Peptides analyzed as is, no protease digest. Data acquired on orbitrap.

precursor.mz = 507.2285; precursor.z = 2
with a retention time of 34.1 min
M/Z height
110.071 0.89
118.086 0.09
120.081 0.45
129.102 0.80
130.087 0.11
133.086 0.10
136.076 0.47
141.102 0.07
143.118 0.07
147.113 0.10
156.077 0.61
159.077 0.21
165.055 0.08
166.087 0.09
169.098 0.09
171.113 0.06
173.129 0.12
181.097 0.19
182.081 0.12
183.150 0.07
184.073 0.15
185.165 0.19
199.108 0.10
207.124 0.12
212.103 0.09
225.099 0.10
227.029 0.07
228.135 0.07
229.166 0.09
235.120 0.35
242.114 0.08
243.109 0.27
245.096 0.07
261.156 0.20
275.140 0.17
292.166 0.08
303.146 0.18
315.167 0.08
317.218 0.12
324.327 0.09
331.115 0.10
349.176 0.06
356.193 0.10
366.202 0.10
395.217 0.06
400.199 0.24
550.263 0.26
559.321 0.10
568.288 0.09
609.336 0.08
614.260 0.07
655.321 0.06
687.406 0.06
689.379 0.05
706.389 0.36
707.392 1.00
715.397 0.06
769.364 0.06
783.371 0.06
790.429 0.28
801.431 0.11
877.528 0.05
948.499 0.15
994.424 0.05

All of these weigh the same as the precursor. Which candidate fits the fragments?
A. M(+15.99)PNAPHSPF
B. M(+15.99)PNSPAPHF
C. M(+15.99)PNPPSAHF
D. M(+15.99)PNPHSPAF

Answer: B

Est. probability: 0.99
Ions assigned: 166.087 = y1 +F | 303.146 = y2 +H | 400.199 = y3 +P | 568.288 = y5 +PA | 655.321 = y6 +S | 769.364 = y7 +N | 245.096 = b2 +M(+15.99)P | 614.260 = b6 | 181.097 = b2-CH4SO | 550.263 = b6-CH4SO | 110.071 = immonium H | 120.081 = immonium F